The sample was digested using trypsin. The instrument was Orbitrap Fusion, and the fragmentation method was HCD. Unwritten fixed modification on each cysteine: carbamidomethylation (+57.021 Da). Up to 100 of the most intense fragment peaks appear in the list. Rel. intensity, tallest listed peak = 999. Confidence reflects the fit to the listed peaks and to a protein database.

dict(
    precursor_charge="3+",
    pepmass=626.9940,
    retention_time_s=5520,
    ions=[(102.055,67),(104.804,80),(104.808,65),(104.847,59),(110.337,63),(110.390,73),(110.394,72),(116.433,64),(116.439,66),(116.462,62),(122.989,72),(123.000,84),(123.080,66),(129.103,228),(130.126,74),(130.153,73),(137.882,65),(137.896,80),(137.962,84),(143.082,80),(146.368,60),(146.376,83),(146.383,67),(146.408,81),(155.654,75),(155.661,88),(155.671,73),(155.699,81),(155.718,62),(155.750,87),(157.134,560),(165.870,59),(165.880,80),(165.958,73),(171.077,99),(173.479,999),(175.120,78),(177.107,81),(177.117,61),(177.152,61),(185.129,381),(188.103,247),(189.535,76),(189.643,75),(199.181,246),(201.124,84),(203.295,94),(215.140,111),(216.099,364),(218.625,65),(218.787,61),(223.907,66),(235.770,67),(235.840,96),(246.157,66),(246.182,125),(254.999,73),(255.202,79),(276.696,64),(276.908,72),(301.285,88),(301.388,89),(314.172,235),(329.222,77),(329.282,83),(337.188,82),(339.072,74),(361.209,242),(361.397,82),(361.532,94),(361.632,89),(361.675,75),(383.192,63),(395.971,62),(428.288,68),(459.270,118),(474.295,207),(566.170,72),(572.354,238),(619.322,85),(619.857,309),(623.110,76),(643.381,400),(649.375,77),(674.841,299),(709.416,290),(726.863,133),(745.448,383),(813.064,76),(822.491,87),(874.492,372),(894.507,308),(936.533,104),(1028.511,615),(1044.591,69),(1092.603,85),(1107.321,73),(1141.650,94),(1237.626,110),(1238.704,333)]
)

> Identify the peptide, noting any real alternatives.
ALELSQGDENLHLNVAR
Certainty: 99%

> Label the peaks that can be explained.
175.120,y1 +R
246.157,y2 +A
459.270,y4 +NV
572.354,y5 +L
709.416,y6 +H
822.491,y7 +L
936.533,y8 +N
1237.626,y11 +GDE
619.322,y11++
726.863,y13++ +SQ
185.129,b2 +AL
314.172,b3 +E
674.841,y12-NH3++
157.134,a2
102.055,immonium E
Likely interfering peptide: NTSLKVPPGIEGTIIDVK, charge 3, m/z 627.69; its peaks: b2 216.099, y2 246.182, y3 361.209, y4 474.295, b6 643.381, y7 745.448, y8 874.492, b9 894.507, y10 1044.591, y11 1141.650, y12 1238.704